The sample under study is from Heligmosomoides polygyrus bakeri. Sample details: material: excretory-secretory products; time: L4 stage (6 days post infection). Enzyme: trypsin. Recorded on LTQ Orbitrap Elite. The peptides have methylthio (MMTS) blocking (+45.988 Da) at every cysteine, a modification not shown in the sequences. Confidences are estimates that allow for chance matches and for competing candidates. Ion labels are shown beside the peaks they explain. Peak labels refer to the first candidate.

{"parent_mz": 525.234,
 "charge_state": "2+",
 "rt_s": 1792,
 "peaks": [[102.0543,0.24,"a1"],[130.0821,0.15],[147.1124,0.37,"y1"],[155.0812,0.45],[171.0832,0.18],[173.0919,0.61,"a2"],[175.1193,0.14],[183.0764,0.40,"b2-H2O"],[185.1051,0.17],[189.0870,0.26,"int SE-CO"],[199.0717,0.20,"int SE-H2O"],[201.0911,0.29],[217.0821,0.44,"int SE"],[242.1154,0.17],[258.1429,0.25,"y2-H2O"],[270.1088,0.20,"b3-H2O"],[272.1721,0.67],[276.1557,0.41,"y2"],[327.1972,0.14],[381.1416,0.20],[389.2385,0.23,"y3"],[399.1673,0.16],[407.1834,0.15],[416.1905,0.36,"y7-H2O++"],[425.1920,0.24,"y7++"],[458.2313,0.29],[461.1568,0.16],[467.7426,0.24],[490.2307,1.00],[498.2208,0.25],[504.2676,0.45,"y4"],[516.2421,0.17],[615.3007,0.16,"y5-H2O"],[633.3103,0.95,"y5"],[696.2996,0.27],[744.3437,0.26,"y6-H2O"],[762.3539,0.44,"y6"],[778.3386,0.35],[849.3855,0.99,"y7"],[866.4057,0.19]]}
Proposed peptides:
1. EASEEDIEK	almost certain, 99%
Formula: C42H68N10O21 | Matched intensity: 56% | Bond coverage: 7 of 8 | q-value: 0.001 | From protein: TPR_REGION domain-containing protein (HPBE_LOCUS4711, A0A183FEC1) | Location: 105-113 | Neutral mass: 1048.453 Da | Residues whose order the peaks leave open: E1-A2